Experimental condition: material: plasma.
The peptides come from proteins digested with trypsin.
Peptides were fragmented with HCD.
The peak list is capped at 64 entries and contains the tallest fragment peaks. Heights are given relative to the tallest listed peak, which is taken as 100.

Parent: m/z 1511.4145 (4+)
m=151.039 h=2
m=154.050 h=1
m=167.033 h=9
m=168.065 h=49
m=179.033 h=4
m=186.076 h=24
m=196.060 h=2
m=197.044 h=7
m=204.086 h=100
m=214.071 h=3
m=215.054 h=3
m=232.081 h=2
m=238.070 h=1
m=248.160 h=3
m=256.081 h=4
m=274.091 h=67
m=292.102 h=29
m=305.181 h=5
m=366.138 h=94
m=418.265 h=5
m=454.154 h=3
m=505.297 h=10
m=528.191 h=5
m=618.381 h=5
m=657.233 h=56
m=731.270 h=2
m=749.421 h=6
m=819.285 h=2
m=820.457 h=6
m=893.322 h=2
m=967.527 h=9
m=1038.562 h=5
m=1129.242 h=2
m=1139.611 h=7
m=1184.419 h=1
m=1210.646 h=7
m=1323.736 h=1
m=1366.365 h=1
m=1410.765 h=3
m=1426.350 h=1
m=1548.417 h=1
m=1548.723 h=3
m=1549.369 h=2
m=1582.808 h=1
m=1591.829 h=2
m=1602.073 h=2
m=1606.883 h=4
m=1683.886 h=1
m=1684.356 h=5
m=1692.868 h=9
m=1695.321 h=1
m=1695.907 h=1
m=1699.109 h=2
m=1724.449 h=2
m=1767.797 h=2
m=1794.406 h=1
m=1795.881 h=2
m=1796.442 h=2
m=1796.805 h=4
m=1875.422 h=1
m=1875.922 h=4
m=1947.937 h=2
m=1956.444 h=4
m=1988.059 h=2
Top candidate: QLAHQSN(+2861.00)STNIFFSPVSIATAFAMLSLGTK
Assignment confidence: good
Next best: none
Calculated monoisotopic mass: 6041.6278 Da
Mass error: +0.2 ppm
Explained intensity: 85%
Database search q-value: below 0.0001
Neutral mass: 6041.629 Da
Labelled peaks: 204.086: ox HexNAc, 366.138: ox HexHexNAc, 274.091: ox NeuAc-H2O, 657.233: ox HexHexNAcNeuAc, 168.065: ox HexNAc-2H2O, 292.102: ox NeuAc, 186.076: ox HexNAc-H2O, 505.297: y_5, 967.527: y_9, 1692.868: Y1²⁺, 1210.646: y_12, 1139.611: y_11, 749.421: y_7, 820.457: y_8, 305.181: y_3, 528.191: ox Hex2HexNAc, 418.265: y_4, 1038.562: y_10, 618.381: y_6, 1606.883: y_16, 1875.922: Y3²⁺+i, 1956.444: Y4²⁺, 248.160: y_2, 1410.765: y_14, 1988.059: y_19, 1323.736: y_13, 1875.422: Y3²⁺, 1794.406: Y2²⁺